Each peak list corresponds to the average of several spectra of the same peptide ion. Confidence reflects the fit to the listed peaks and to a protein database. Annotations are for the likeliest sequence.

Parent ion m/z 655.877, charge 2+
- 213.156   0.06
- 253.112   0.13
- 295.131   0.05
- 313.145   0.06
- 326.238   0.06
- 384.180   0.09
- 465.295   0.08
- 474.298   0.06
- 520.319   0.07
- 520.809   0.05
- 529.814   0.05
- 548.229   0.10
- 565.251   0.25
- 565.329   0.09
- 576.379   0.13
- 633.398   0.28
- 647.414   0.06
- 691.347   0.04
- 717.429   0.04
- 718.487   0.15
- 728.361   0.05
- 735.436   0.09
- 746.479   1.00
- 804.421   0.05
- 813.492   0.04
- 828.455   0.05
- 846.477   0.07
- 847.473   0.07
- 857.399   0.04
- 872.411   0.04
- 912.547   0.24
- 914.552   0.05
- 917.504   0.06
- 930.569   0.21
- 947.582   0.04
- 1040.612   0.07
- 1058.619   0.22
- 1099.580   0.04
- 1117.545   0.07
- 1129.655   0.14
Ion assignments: y2 +AY (253.112) | y5 +PSQ (565.251) | y8 +HGL (872.411) | b2 +VL (213.156) | b3 +L (326.238) | b5 +IH (576.379) | b6 +G (633.398) | b7 +L (746.479) | b9 +PS (930.569) | b10 +Q (1058.619) | b10(2+) (529.814) | b11 +A (1129.655) | b11(2+) (565.329) | y5-NH3 (548.229) | b9-H2O (912.547) | b10-H2O (1040.612) | b10-H2O(2+) (520.809) | a7 (718.487) | PSQ-H2O internal (295.131) | PSQ internal (313.145) | PSQA internal (384.180)
Putative IDs:
- VLLIHGLPSQAY (prob. 99%)
Chemical formula: C62H99N15O16
Explained intensity: 76%
Stretches of unproven order: V1-L2, P8-S9

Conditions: This sample is of Zea mays origin. The spectra were recorded with CID fragmentation.